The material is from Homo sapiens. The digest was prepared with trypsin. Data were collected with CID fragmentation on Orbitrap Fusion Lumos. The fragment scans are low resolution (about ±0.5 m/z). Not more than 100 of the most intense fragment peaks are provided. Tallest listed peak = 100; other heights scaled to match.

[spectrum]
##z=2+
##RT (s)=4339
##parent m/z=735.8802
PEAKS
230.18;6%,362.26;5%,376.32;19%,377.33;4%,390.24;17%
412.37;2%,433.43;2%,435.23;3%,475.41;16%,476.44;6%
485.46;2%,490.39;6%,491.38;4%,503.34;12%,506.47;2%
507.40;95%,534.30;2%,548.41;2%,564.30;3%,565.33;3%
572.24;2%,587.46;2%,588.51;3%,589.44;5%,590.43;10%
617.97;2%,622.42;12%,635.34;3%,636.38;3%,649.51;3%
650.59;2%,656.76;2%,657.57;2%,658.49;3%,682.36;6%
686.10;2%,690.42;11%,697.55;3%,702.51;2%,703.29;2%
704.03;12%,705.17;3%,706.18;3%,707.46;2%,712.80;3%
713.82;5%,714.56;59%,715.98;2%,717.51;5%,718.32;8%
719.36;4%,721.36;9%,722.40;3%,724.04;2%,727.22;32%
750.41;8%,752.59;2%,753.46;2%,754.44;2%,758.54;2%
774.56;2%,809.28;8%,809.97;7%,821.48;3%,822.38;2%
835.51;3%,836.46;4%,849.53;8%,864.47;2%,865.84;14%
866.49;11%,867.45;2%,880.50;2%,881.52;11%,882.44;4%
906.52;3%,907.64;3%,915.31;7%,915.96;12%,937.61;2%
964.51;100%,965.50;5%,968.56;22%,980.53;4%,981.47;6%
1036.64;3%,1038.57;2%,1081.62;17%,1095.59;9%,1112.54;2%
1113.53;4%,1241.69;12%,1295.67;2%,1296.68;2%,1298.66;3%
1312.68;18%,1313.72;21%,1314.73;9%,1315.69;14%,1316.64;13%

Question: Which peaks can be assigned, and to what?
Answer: 362.26 a1 | 376.32 y1 | 377.33 y1 M+1 | 390.24 b1 | 475.41 a2 | 490.39 y2-NH3 | 503.34 b2 | 507.40 y2 | 590.43 b3 | 622.42 y3 | 721.36 y4 | 727.22 precursor-H2O++ | 750.41 b4 | 821.48 a5 | 849.53 b5 | 864.47 y5-NH3 | 881.52 y5 | 882.44 y5 M+1 | 964.51 b6 | 965.50 b6 M+1 | 968.56 y6 | 1081.62 y7 | 1095.59 b7

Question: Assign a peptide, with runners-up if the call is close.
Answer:
- (tmt)-C(cam)LSC(cam)VDMK(tmt)	firm, 99%

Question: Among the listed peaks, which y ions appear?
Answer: y1, y2, y3, y4, y5, y6 and y7.

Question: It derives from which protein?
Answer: Capping protein, Arp2/3 and myosin-I linker protein 2 (CARMIL2, Q6F5E8), residues 221 to 228.

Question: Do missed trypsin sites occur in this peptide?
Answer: Count: 0.

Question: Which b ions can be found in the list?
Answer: b1, b2, b3, b4, b5, b6 and b7.